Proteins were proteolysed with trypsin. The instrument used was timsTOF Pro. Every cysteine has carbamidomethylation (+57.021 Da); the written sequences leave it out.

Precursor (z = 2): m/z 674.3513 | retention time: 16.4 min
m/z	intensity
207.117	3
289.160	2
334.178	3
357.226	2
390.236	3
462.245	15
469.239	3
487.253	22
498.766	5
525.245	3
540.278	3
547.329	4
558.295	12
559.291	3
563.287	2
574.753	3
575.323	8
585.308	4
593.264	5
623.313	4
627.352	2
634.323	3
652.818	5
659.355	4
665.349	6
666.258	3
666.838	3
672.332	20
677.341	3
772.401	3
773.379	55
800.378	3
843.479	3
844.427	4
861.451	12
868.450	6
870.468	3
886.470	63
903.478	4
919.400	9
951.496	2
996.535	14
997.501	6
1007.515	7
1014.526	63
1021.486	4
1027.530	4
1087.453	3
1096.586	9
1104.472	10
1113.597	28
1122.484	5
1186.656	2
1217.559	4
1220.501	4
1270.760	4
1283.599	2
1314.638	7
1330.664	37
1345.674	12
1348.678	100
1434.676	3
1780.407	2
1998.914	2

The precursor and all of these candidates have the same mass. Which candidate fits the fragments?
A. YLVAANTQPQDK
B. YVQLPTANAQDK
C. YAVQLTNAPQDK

Answer: C
The b and y ion matches total 2 for A, 1 for B and 10 for C.

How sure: 99%
Fragment annotation:
487.253: y4
558.295: y5
672.332: y6
773.379: y7
886.470: y8
1014.526: y9
1113.597: y10
334.178: b3
575.323: b5
861.451: b8
469.239: y4-H2O
540.278: y5-H2O
868.450: y8-H2O
997.501: y9-NH3
498.766: y9-H2O++
772.401: b7-H2O
844.427: b8-NH3
207.117: a2
547.329: a5
665.349: precursor-H2O++